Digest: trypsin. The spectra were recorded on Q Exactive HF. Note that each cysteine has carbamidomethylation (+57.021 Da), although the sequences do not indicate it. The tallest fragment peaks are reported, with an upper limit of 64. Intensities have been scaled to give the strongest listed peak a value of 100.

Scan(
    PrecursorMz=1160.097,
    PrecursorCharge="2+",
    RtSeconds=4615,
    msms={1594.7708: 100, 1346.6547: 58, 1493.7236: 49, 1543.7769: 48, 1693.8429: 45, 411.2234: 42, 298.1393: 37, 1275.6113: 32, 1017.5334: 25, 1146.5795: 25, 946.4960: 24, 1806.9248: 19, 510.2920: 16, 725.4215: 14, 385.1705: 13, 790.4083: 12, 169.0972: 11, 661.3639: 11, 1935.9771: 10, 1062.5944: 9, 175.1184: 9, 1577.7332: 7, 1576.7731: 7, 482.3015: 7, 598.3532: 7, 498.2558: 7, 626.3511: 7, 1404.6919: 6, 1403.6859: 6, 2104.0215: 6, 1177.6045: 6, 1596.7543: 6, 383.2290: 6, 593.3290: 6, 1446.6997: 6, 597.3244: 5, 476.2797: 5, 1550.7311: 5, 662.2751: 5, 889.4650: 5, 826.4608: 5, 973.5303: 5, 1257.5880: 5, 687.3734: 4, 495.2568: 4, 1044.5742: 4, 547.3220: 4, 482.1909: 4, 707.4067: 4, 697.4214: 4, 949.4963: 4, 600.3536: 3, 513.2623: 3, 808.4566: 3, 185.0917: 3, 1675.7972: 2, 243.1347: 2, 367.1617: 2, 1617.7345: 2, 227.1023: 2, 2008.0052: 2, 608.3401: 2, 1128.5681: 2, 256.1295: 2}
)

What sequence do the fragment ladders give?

A precursor at m/z 1160.097 with charge 2+ means a neutral mass of 2318.179 Da.

y series (read from the C-terminus; start 19.018, water plus a proton):
y1 175.1184: +156.1006 = R
y? 476.2797: +301.1613 = residues left unassigned
y? 547.3220: +71.0423 = A
y? 661.3639: +114.0419 = N
y? 790.4083: +129.0444 = E
y? 889.4650: +99.0567 = V
y? 946.4960: +57.0310 = G
y? 1017.5334: +71.0374 = A
y? 1146.5795: +129.0461 = E
y? 1275.6113: +129.0318 = E
y? 1346.6547: +71.0434 = A
y? 1493.7236: +147.0689 = F
y? 1594.7708: +101.0472 = T
y? 1693.8429: +99.0721 = V
y? 1806.9248: +113.0819 = L/I
y? 1935.9771: +129.0523 = E
Last y ion to MH+: 383.21 = residues left unassigned

Starting from a proton (1.007), the b series reads from the N-terminus:
b? 513.2623: +512.2550 = residues left unassigned
b? 626.3511: +113.0888 = L/I
b? 725.4215: +99.0704 = V
b? 826.4608: +101.0393 = T
b? 973.5303: +147.0695 = F
b? 1044.5742: +71.0439 = A

That gives [383.21]ELVTFAEEAGVENA[301.1613]R; these steps do not settle the rest. Leu and Ile weigh the same, so both are written L.

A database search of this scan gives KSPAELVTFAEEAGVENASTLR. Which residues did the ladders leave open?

The gap of 383.21 is KSPA, calculated 383.217.
The gap of 301.1613 is STL, calculated 301.164.
Calculated mass 2318.175 Da; observed 2318.179 Da.

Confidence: confident
What each peak is: 175.1184 y1 | 476.2797 y4 | 547.3220 y5 | 661.3639 y6 | 790.4083 y7 | 889.4650 y8 | 946.4960 y9 | 1017.5334 y10 | 1146.5795 y11 | 1275.6113 y12 | 1346.6547 y13 | 1493.7236 y14 | 1594.7708 y15 | 1693.8429 y16 | 1806.9248 y17 | 1935.9771 y18 | 2104.0215 y20 | 513.2623 b5 | 626.3511 b6 | 725.4215 b7 | 826.4608 b8 | 973.5303 b9 | 1044.5742 b10 | 1128.5681 y11-H2O | 1257.5880 y12-H2O | 1576.7731 y15-H2O | 1577.7332 y15-NH3 | 1675.7972 y16-H2O | 495.2568 b5-H2O | 608.3401 b6-H2O | 707.4067 b7-H2O | 808.4566 b8-H2O | 598.3532 a6 | 697.4214 a7 | 169.0972 int(PA) | 243.1347 int(EL) | 256.1295 int(SPA) | 298.1393 int(PAE) | 411.2234 int(PAEL) | 510.2920 int(PAELV)
Probable second peptide in the scan: SPEANYLPGPDDIYVSPSQIR (2+), giving 185.0917 b2 | 385.1705 b4 | 662.2751 b6 | 1062.5944 y9 | 1543.7769 y14